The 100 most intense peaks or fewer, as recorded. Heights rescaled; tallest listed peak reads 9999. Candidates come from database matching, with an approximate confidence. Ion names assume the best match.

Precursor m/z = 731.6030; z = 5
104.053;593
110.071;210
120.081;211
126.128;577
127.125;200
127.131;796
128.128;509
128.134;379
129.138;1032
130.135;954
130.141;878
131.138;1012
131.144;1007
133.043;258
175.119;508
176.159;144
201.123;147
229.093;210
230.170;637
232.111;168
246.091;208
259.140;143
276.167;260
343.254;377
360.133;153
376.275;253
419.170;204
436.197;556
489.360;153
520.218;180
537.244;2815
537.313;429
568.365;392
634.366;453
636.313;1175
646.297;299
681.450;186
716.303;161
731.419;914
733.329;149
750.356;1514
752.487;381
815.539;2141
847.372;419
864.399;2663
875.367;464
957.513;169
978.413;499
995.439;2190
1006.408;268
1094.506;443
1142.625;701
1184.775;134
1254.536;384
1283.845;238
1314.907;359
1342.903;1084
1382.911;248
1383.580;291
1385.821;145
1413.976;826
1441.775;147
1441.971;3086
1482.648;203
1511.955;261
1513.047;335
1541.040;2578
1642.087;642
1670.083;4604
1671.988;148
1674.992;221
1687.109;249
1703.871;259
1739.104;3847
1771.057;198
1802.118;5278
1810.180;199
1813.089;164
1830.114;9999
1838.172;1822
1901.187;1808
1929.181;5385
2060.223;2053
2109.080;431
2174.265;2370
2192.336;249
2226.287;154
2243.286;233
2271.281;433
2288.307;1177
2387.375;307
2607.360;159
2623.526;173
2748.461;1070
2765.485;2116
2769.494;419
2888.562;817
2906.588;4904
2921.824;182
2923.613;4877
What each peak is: [(175.119, "y1"), (537.313, "y5"), (634.366, "y6"), (957.513, "y9"), (343.254, "b1"), (568.365, "b3"), (681.450, "b4"), (752.487, "b5"), (2060.223, "b16-H2O"), (120.081, "imm. F"), (230.170, "cleaved tag"), (126.128, "reporter"), (127.125, "reporter"), (127.131, "reporter"), (128.128, "reporter"), (128.134, "reporter"), (129.138, "reporter"), (130.135, "reporter"), (130.141, "reporter"), (131.138, "reporter"), (131.144, "reporter")]
Putative peptide: [TMT6plex]-IPQLAPPASDSTVTK[TMT6plex]LDFDLEPEPPPAPPR, 90%
PTMs: a TMT 6/10/11-plex tag on the N-terminus and a TMT 6/10/11-plex tag on K15
Elemental formula: C161[13C]8H267N37[15N]2O50
Precursor error: +0.8 ppm
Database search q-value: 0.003
Neutral mass: 3652.979 Da

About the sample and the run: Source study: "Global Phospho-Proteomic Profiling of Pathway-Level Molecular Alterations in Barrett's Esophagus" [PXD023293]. The sample analysed here came from Homo sapiens. Conditions of this sample: material: esophageal biopsy; multiplexed: Barrett's esophagus, paired adjacent normal and non-Barrett's control biopsies. Digest: trypsin. Acquired on Q Exactive HF-X. These are deconvoluted peaks, so an ion of higher charge, the precursor included, can appear at its 1+ m/z.